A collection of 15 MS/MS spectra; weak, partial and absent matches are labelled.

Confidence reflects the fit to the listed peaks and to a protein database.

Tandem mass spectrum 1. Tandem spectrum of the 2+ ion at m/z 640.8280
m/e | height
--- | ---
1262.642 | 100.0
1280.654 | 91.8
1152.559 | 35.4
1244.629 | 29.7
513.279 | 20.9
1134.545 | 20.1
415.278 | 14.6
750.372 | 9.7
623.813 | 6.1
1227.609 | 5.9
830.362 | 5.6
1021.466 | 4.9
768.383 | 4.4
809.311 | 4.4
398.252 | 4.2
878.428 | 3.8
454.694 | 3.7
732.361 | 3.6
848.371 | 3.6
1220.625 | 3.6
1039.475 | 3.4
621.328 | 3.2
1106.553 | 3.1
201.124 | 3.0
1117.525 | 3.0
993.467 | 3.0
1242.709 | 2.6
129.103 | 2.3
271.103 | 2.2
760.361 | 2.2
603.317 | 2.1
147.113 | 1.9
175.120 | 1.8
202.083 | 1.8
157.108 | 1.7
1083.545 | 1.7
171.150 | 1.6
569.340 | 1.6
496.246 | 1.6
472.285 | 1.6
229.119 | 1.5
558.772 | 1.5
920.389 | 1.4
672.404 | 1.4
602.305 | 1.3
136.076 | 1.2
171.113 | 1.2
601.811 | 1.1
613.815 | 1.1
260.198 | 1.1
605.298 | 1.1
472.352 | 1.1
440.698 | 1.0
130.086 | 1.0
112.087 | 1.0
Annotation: {"y1": 147.113, "y2": 260.198, "y4": 472.352, "y6": 768.383, "b3": 398.252, "b4": 513.279, "b6": 809.311, "b7²⁺": 454.694, "b8": 1021.466, "b9": 1134.545, "y1-H2O": 129.103, "y1-NH3": 130.086, "y6-H2O": 750.372, "y8-H2O": 993.467, "y9-H2O": 1106.553, "b9-NH3": 1117.525, "b9-H2O²⁺": 558.772, "prec": 1280.654, "R-NH3 immonium": 112.087}
Likeliest peptide: RLQDEEVILK and a calcium ion in place of two protons (+37.947 Da), position not fixed by the fragments 90%

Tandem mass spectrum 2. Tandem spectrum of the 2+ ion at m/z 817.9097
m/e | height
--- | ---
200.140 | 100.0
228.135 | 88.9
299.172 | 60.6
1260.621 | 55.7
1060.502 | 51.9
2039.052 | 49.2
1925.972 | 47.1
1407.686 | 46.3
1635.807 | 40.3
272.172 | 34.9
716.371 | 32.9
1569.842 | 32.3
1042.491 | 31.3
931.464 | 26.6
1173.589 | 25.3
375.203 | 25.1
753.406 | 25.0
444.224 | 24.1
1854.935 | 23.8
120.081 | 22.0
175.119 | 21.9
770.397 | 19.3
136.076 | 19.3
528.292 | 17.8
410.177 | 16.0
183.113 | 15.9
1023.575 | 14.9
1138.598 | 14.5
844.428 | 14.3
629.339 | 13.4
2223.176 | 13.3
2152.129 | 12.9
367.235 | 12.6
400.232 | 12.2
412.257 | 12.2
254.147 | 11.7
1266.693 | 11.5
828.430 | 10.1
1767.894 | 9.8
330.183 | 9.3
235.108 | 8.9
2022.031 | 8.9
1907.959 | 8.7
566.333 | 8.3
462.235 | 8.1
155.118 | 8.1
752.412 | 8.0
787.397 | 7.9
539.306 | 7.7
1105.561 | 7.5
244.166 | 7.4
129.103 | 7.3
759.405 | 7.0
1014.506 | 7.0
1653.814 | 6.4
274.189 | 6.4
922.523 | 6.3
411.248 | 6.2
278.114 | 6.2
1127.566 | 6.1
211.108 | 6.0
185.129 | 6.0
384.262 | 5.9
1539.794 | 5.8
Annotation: {"y1": 175.119, "y2": 272.172, "y3": 400.232, "y5": 528.292, "y6": 629.339, "y7": 716.371, "y8": 844.428, "y9": 931.464, "y10": 1060.502, "y11": 1173.589, "y12": 1260.621, "y13": 1407.686, "b2": 228.135, "b3": 375.203, "b4": 462.235, "y10-H2O": 1042.491, "b2-NH3": 211.108, "b4-H2O": 444.224, "a2": 200.140, "int FS": 235.108, "F immonium": 120.081}
Likeliest peptide: NIFSIT(fo)SQSTGAQPR 90%

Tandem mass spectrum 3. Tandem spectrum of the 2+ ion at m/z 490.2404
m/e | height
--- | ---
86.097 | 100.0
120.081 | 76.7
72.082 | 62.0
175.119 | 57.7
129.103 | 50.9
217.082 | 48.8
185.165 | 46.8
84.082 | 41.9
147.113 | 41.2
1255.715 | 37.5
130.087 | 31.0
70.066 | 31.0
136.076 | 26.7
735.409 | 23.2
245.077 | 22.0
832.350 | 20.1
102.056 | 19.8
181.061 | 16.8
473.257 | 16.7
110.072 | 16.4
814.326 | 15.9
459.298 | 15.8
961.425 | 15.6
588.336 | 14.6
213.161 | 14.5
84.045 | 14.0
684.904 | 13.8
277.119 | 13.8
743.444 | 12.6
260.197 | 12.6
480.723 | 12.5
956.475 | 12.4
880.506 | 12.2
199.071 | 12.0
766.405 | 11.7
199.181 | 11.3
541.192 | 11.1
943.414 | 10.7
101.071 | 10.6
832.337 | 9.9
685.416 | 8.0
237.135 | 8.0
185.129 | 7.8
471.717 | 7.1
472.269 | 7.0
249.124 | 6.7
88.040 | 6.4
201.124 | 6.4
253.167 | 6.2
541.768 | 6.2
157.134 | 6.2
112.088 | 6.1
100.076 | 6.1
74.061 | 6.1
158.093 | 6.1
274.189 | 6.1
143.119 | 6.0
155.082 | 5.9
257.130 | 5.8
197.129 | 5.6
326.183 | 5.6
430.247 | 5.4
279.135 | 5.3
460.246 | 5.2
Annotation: {"y1": 147.113, "y2": 260.197, "y4": 459.298, "y5": 588.336, "y6": 735.409, "b2": 245.077, "y1-H2O": 129.103, "y1-NH3": 130.087, "a1": 88.040, "a2": 217.082, "E-H2O immonium": 84.045, "K-NH3 immonium": 84.082, "L/I immonium": 86.097, "Q immonium": 101.071, "E immonium": 102.056, "F immonium": 120.081}
Likeliest peptide: DEFEAQLK 98%

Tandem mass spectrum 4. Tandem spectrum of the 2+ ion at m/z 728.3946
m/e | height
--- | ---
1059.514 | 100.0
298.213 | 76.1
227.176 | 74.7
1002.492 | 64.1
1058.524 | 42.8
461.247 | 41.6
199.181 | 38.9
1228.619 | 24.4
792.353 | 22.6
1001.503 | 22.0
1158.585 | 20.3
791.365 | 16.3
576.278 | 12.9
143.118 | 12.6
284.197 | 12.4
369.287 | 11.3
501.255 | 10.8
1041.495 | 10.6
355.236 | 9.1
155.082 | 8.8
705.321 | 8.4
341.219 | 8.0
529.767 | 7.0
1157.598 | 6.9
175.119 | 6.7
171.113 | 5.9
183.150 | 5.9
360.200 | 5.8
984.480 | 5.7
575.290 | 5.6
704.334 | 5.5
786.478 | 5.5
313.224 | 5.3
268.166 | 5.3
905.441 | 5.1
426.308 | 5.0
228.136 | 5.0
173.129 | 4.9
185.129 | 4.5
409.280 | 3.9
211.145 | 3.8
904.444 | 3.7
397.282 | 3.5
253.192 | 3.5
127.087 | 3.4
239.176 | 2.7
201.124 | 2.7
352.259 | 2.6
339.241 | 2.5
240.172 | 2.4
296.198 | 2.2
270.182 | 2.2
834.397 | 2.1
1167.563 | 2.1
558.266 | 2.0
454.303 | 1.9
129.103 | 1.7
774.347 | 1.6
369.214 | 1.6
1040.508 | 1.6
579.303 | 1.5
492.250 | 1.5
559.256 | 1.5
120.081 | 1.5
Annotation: {"y1": 175.119, "y3": 360.200, "y4": 461.247, "y5": 575.290, "y6": 704.334, "y7": 791.365, "y8": 904.444, "y9": 1001.503, "y9²⁺": 501.255, "y10": 1058.524, "y10²⁺": 529.767, "y11": 1157.598, "y11²⁺": 579.303, "y12": 1228.619, "b2": 227.176, "b3": 298.213, "b4": 397.282, "b5": 454.303, "y5-NH3": 558.266, "y9-NH3": 984.480, "y9-H2O²⁺": 492.250, "y10-H2O": 1040.508, "y10-NH3": 1041.495, "a2": 199.181, "a4": 369.287, "a5": 426.308, "int GP-CO": 127.087, "int AV-CO": 143.118, "int GP": 155.082, "int AV": 171.113, "int LS-CO": 173.129, "int PL-CO": 183.150, "int LA": 185.129, "int LS": 201.124, "int PL": 211.145, "int AVG": 228.136, "int GPL": 268.166, "int LAV": 284.197, "int LAVG": 341.219, "y8 13C": 905.441}
Likeliest peptide: LLAVGPLSENTGQR at M+1 70%; else LLAVGPLSEN(deam)TGQR 20%
The extra dalton could be deamidation or an isotope peak.

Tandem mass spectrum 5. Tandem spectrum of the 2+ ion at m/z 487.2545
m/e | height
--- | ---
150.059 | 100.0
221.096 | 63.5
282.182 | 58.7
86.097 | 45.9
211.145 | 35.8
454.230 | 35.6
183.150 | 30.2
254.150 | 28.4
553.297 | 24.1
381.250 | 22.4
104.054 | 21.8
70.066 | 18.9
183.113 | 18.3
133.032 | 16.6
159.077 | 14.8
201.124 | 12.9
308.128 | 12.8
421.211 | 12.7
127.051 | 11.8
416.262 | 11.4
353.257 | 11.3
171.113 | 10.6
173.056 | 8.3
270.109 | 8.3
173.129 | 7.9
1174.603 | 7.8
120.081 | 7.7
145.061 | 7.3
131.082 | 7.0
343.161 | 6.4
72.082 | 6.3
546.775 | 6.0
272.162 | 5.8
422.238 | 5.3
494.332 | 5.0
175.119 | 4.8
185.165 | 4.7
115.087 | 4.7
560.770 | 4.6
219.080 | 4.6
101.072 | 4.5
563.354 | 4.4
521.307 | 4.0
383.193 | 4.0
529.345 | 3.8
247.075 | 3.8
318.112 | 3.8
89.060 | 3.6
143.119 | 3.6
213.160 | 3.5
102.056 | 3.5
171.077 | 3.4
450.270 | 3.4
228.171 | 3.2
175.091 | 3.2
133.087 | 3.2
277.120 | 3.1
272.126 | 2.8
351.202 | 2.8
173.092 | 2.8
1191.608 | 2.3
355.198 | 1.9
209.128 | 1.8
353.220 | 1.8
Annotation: {"y1": 150.059, "y2": 221.096, "y3": 308.128, "y4": 421.211, "b2": 173.056, "b3": 270.109, "b4": 383.193, "b5": 454.230, "b6": 553.297, "a2": 145.061, "a4": 355.198, "int SA-CO": 131.082, "int AV-CO": 143.119, "int SA": 159.077, "int AV": 171.113, "int LS-CO": 173.129, "int LS-H2O": 183.113, "int PL-CO": 183.150, "int VL-CO": 185.165, "int LS": 201.124, "int PL": 211.145, "int VL": 213.160, "int LSA-H2O": 254.150, "int LSA": 272.162, "int PLA": 282.182, "int PLAV": 381.250, "int PLAVL": 494.332, "P immonium": 70.066, "V immonium": 72.082, "L/I immonium": 86.097, "M immonium": 104.054}
Likeliest peptide: GDPLAVLSAM 99%

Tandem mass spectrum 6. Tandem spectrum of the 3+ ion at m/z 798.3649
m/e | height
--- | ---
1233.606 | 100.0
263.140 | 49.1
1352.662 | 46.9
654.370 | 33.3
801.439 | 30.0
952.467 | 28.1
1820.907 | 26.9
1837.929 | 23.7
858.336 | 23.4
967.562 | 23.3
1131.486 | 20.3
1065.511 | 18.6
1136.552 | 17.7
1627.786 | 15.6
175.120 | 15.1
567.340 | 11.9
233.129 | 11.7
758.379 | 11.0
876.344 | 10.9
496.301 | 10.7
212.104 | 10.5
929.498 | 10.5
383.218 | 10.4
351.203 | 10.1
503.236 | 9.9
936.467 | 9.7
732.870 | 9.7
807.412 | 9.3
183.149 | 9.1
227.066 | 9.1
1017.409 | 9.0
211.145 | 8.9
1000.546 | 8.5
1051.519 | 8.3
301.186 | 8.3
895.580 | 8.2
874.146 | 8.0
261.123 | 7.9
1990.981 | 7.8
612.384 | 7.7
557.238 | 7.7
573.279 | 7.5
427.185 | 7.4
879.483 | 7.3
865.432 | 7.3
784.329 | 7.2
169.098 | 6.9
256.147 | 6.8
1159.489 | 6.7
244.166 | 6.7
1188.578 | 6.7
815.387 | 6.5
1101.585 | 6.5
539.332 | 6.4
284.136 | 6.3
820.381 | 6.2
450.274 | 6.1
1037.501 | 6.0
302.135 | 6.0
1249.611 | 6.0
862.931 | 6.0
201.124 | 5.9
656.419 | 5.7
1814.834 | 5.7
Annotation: {"y3": 351.203, "y4": 450.274, "y7": 807.412, "y8": 936.467, "y9": 1065.511, "y10": 1136.552, "y11": 1233.606, "b8": 876.344, "b10": 1159.489, "y17-H2O²⁺": 952.467, "b2-H2O": 227.066, "b8-H2O": 858.336, "b14-H2O²⁺": 784.329, "a10": 1131.486, "int PAEE": 427.185, "int PGHPN": 503.236}
Likeliest peptide: EDEPGHPNPWPAEEDELVGFK at M+1 90%

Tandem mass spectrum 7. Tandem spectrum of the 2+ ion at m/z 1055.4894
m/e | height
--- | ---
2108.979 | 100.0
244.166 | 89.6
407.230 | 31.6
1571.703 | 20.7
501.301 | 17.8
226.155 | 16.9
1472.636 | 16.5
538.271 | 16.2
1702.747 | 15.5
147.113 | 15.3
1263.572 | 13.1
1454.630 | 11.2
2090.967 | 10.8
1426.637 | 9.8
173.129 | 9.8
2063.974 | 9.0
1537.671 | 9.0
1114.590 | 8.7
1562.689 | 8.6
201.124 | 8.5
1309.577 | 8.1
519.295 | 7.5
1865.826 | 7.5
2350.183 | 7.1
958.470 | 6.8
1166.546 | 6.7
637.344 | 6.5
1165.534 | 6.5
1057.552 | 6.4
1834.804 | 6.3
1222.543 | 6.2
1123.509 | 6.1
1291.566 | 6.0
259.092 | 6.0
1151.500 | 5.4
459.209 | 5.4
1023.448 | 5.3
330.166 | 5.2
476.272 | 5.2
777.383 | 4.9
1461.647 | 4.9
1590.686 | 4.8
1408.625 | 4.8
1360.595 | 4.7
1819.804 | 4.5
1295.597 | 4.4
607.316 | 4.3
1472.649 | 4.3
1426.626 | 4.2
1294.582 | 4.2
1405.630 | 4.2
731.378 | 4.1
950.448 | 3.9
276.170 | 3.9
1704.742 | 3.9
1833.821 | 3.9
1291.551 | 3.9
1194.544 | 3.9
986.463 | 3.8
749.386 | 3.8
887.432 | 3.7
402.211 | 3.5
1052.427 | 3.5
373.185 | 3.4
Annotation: {"y1": 147.113, "y4": 476.272, "y5": 607.316, "y8": 950.448, "y10": 1165.534, "y11": 1294.582, "y13": 1537.671, "b2": 201.124, "b3": 330.166, "b4": 459.209, "a2": 173.129, "y10 13C": 1166.546}
Likeliest peptide: TVEELDQESQDDLMDLTK at M+1 90%

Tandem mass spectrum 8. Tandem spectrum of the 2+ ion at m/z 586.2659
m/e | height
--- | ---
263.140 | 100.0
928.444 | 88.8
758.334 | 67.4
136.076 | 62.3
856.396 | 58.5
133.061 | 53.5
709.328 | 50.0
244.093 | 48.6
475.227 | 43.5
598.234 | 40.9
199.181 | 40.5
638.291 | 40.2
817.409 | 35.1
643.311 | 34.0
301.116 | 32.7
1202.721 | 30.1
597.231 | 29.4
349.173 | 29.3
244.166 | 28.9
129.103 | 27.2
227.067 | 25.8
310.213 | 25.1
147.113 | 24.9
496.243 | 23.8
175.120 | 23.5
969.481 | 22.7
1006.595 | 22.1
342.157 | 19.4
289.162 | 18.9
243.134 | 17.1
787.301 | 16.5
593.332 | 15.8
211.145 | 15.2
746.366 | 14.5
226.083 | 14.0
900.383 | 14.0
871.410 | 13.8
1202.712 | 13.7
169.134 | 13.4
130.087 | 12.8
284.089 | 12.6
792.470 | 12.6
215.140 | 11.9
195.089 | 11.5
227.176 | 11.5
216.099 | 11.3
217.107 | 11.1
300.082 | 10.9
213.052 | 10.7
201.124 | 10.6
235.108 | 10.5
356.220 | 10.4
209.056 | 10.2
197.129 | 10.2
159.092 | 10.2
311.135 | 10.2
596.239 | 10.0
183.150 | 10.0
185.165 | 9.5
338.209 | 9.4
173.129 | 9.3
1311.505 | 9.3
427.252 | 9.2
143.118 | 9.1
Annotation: {"y1": 147.113, "y3": 349.173, "y4": 496.243, "y5": 643.311, "y6": 758.334, "y8": 928.444, "b2": 244.093, "b3": 301.116, "y1-H2O": 129.103, "y1-NH3": 130.087, "b2-H2O": 226.083, "b2-NH3": 227.067, "b3-NH3": 284.089, "a2": 216.099}
Likeliest peptide: DQGIDFFS(fo)SK 45%; else DQGIDFFSS(fo)K 45%
The site of the modification is ambiguous.

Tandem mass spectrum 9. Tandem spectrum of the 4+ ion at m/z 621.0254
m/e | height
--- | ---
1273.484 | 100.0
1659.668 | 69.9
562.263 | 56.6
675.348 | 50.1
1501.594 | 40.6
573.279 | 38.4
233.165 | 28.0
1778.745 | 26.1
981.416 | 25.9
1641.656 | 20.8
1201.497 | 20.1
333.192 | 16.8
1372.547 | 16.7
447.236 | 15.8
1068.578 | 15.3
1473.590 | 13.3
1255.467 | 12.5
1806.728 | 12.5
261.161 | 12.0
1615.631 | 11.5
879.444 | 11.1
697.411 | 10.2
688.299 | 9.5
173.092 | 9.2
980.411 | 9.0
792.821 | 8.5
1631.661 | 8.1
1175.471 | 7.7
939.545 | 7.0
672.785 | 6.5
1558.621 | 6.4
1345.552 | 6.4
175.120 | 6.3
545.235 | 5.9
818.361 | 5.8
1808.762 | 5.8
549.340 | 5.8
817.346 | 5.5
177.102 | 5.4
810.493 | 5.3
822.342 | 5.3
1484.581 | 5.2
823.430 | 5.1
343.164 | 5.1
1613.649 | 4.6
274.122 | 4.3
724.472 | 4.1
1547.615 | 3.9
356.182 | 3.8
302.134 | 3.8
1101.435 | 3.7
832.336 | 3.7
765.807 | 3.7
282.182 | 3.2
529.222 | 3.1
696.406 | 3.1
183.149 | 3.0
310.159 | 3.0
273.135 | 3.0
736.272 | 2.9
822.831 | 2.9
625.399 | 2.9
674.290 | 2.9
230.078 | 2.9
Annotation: {"y2": 333.192, "y3": 447.236, "y4": 562.263, "y5": 675.348, "y7": 879.444, "y13": 1547.615, "b2": 274.122, "b6": 674.290, "b9": 1101.435, "b11": 1273.484, "b12": 1372.547, "b13": 1501.594, "b15": 1659.668, "b16": 1806.728, "y4-NH3": 545.235, "y13-NH3²⁺": 765.807, "y14-NH3²⁺": 822.342, "b11-H2O": 1255.467, "b13-NH3": 1484.581, "b15-H2O": 1641.656, "a15": 1631.661, "a16": 1778.745, "int DN": 230.078, "int FI-CO": 233.165, "int FI": 261.161}
Likeliest peptide: LC(cam)NSQAFIEGDVETGFIDNWK with a potassium ion in place of a proton (+37.956 Da) (unlocalised) 90%

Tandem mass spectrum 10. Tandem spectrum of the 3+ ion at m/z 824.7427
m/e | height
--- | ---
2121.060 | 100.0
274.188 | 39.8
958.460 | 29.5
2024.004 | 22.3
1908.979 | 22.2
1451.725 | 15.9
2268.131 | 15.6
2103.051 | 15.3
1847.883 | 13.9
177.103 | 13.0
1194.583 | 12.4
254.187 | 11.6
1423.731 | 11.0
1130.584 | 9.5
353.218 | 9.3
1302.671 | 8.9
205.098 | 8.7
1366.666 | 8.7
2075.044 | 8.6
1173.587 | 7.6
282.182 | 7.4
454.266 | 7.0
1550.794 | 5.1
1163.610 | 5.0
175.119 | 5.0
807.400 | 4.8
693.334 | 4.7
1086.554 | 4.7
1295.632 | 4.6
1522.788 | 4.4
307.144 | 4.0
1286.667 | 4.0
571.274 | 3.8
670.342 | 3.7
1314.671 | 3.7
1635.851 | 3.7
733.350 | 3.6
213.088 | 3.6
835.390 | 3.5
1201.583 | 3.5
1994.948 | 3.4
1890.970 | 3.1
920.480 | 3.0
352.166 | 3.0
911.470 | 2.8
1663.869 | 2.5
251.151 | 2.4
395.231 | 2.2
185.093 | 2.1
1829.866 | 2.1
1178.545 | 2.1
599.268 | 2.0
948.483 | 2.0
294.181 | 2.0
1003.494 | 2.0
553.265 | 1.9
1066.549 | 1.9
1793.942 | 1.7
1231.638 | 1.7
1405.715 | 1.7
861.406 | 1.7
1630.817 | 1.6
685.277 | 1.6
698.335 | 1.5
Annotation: {"y1": 175.119, "y2": 274.188, "y6": 733.350, "y7": 861.406, "y8": 958.460, "y9": 1086.554, "y10": 1201.583, "y11": 1314.671, "y12": 1451.725, "y13": 1550.794, "y14": 1663.869, "y16²⁺": 911.470, "y17": 1908.979, "y18": 2024.004, "y19": 2121.060, "y20": 2268.131, "b2": 205.098, "b3": 352.166, "y17-H2O": 1890.970, "y19-H2O": 2103.051, "b10-H2O": 1003.494, "a2": 177.103, "int PD-CO": 185.093, "int PD": 213.088, "int HL": 251.151, "int LS(fo)KP": 454.266, "int PDSGTL": 571.274, "int PQTNED": 685.277}
Likeliest peptide: GFFPDSGTLVHLS(fo)KPQTNEDVR 75%

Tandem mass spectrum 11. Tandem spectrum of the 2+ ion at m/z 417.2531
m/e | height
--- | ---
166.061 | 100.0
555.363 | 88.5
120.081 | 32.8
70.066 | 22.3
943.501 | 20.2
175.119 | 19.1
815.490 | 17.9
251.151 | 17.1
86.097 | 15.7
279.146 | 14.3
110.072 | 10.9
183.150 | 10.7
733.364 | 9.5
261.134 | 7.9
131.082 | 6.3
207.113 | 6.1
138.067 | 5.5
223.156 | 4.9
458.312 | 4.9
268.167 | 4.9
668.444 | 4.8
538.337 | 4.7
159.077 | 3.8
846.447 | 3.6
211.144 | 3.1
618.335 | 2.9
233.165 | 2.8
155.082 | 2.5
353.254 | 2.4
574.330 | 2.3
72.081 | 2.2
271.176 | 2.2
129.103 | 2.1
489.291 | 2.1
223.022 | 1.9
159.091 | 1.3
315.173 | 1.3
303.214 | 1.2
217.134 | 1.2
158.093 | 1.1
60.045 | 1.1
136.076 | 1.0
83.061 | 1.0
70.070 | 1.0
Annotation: {"y1": 175.119, "y4": 458.312, "y5": 555.363, "y6": 668.444, "b1": 166.061, "b2": 279.146, "y1-NH3": 158.093, "y2-NH3": 271.176, "y5-NH3": 538.337, "b2-H2O": 261.134, "a1": 138.067, "a2": 251.151, "int PG": 155.082, "int LP-CO": 183.150, "int LP": 211.144, "int LPG": 268.167, "P immonium": 70.066, "L/I immonium": 86.097, "H immonium": 110.072}
Likeliest peptide: (fo)-HLPGLIR 90%

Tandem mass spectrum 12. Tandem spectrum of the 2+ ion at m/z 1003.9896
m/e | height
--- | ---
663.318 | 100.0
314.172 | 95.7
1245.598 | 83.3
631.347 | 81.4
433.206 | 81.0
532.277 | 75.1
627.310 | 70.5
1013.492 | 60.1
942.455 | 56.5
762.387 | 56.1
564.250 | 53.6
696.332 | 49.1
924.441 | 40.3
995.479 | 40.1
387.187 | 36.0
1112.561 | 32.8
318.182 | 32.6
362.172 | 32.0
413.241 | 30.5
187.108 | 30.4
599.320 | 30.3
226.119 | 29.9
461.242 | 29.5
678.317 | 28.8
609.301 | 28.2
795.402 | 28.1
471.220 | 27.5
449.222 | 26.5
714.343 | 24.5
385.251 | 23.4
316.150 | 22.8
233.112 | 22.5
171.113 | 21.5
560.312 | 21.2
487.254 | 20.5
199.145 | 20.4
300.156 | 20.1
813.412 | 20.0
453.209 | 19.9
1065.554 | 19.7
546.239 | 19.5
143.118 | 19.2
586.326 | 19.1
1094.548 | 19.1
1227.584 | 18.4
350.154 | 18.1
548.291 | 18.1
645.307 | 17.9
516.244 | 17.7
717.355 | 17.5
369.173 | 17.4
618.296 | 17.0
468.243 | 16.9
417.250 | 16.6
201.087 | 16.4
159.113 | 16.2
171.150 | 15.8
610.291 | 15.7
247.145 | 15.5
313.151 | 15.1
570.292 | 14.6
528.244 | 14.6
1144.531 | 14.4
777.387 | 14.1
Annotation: {"y2": 233.112, "y13": 1245.598, "b2": 199.145, "b3": 314.172, "b4": 413.241, "b5": 560.312, "b6": 631.347, "b7": 762.387, "y13-H2O": 1227.584, "a2": 171.150, "prec-NH3²⁺": 995.479, "int VEA": 300.156, "int PQS": 313.151, "int SVE": 316.150, "int VFA": 318.182, "int FAM": 350.154, "int DVF": 362.172, "int SVEA": 387.187, "int DVFA": 433.206, "int VFAM": 449.222, "int VDVF": 461.242, "int PQSGT": 471.220, "int PQSGTG": 528.244}
Likeliest peptide: VVDVFAMPQSGTGVSVEAVD 90%

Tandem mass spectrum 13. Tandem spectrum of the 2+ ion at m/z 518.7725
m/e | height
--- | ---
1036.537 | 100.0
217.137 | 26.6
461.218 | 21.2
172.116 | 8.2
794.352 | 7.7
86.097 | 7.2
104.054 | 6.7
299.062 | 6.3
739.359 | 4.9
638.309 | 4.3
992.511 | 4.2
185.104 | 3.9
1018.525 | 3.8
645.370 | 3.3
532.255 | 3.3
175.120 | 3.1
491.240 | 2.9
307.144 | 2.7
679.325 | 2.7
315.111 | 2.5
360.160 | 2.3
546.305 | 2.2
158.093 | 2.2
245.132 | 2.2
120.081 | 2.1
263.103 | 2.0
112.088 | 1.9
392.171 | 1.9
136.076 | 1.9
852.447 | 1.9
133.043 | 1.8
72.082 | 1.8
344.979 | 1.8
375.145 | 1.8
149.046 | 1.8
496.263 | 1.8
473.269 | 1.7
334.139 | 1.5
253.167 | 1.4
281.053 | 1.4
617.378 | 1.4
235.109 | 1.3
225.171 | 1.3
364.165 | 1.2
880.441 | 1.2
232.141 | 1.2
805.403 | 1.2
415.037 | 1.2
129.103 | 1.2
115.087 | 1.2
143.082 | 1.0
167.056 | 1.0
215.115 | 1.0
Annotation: {"y1": 175.120, "y2": 232.141, "y3": 392.171, "y4": 491.240, "y5": 638.309, "y6": 739.359, "y7": 852.447, "b1": 185.104, "b4": 546.305, "b5": 645.370, "b6": 805.403, "y1-NH3": 158.093, "y2-NH3": 215.115, "y3-NH3": 375.145, "a5": 617.378, "prec": 1036.537, "V immonium": 72.082, "L/I immonium": 86.097, "R-NH3 immonium": 112.088, "F immonium": 120.081, "C(cam) immonium": 133.043}
Likeliest peptide: (fo)-RITFVC(cam)GR 85%

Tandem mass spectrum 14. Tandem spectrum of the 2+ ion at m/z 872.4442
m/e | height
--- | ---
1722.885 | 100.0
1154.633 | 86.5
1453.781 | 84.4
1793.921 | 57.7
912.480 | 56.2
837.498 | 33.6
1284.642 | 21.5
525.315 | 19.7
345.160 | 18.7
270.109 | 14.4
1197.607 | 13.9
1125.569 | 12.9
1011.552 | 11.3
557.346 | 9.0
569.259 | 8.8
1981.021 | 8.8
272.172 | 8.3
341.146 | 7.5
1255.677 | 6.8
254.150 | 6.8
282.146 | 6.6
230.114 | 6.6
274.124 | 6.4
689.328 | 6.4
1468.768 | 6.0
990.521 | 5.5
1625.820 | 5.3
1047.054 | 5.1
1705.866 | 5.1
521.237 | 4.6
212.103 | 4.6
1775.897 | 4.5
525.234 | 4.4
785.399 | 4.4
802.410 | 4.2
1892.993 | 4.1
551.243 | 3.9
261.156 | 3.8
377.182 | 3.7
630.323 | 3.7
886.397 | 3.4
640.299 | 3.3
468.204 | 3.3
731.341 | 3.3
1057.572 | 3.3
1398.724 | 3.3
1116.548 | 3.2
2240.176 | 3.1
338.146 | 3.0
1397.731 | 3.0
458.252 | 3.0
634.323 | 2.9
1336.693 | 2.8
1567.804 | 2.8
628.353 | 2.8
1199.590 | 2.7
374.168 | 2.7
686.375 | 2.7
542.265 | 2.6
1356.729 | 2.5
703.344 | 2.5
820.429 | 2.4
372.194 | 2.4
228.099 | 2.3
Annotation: {"y5": 557.346, "y6": 686.375, "y8": 912.480, "y9": 1011.552, "y11": 1197.607, "y12": 1284.642, "y13": 1397.731, "y14": 1468.768, "b2": 274.124, "b3": 345.160, "b4": 458.252, "b7": 731.341, "y12-NH3²⁺": 634.323, "a7": 703.344, "y13 13C": 1398.724}
Likeliest peptide: LC(cam)ALSGEVPEEPVVSR at M+2 99%

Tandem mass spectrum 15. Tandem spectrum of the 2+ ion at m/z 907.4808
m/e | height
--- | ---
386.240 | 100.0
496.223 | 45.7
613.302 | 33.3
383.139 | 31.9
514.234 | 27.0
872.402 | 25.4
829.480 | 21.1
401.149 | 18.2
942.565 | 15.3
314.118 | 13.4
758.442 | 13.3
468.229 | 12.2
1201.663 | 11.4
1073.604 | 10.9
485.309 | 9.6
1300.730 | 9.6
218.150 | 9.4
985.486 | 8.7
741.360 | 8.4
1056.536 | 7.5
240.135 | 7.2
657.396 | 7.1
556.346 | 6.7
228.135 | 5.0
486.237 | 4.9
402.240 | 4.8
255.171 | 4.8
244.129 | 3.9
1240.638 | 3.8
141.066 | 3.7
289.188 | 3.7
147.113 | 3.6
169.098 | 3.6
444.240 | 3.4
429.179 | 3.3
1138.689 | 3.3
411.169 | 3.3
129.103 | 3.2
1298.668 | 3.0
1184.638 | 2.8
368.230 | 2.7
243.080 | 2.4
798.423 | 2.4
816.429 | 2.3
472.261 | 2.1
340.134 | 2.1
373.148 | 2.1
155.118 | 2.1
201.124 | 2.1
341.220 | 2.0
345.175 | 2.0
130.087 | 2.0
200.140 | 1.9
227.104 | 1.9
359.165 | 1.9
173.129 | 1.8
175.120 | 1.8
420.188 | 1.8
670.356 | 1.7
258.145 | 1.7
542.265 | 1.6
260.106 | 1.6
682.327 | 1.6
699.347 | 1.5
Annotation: {"y1": 147.113, "y2": 218.150, "y3": 289.188, "y4": 386.240, "y5": 485.309, "y6": 556.346, "y7": 657.396, "y8": 758.442, "y9": 829.480, "y10": 942.565, "y11": 1073.604, "y12": 1201.663, "y13": 1300.730, "b2": 243.080, "b3": 314.118, "b4": 401.149, "b5": 514.234, "b6": 613.302, "b7": 741.360, "b8": 872.402, "b9": 985.486, "y1-H2O": 129.103, "y1-NH3": 130.087, "y2-H2O": 200.140, "y2-NH3": 201.124, "y4-H2O": 368.230, "y12-NH3": 1184.638, "b4-H2O": 383.139, "b5-H2O": 496.223, "a5": 486.237, "int PA": 169.098, "int VQ": 228.135, "int PAA": 240.135, "int VAS": 258.145, "int QM": 260.106, "int IVQ": 341.220, "int ATTA": 345.175, "int IVQM": 472.261}
Likeliest peptide: C(pyrocam)VASIVQMIATTAVPAAK 75%

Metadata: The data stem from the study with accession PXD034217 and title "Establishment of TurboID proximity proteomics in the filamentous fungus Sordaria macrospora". The material is from Sordaria macrospora. Proteolysis: trypsin. For these measurements the instrument was Q Exactive HF. Fragment m/z values are singly charged equivalents where a charge could be assigned, and as recorded otherwise.